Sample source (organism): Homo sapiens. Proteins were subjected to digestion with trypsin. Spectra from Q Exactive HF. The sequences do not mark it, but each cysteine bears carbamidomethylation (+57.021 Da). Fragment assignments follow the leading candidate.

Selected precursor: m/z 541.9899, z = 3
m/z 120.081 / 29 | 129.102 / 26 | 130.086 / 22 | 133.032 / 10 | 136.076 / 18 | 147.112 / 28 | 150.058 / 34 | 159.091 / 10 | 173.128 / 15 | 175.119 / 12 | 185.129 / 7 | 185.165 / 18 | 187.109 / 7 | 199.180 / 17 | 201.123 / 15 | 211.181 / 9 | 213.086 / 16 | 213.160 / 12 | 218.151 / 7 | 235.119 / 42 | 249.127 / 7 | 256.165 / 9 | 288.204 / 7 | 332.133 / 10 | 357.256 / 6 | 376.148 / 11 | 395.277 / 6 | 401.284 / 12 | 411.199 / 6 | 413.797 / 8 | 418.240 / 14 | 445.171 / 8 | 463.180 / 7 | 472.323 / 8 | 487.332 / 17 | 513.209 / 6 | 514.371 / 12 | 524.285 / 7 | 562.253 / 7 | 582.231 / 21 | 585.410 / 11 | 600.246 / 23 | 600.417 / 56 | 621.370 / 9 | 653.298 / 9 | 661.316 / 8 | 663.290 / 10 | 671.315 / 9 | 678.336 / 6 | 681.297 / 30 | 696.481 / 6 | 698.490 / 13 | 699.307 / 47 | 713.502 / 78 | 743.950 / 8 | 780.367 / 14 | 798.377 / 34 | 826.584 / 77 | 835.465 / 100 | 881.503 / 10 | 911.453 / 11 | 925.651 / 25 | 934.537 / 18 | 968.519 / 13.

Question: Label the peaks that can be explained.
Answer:
y1-H2O: 129.102
y1-NH3: 130.086
imm. Y: 136.076
y1: 147.112
internal-LA: 185.129
internal-VL-CO: 185.165
internal-SV: 187.109
y2-NH3: 201.123
internal-PD: 213.086
internal-VL: 213.160
y2: 218.151
b2: 235.119
b3-H2O: 332.133
y6++: 357.256
internal-PDY: 376.148
y7++: 413.797
internal-PDYS: 463.180
y4: 487.332
b4: 513.209
internal-PDYSV: 562.253
b5-H2O: 582.231
b5: 600.246
y5: 600.417
internal-PDYSVV: 661.316
a6: 671.315
b6-H2O: 681.297
y6-NH3: 696.481
b6: 699.307
y6: 713.502
y13++: 743.950
b7-H2O: 780.367
b7: 798.377
y7: 826.584
b8: 911.453
y8: 925.651

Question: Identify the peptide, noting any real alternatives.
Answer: HPDYSVVLLLRLAK (almost certain, 99%)

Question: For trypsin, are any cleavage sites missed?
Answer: Count: 1. Location: after R11.

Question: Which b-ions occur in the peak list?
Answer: b2, b4, b5, b6, b7 and b8.

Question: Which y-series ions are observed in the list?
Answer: y1, y2, y4, y5, y6, y7, y8 and y13.

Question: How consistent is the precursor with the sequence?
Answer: Against the calculated m/z of 541.9909, the error is -1.8 ppm.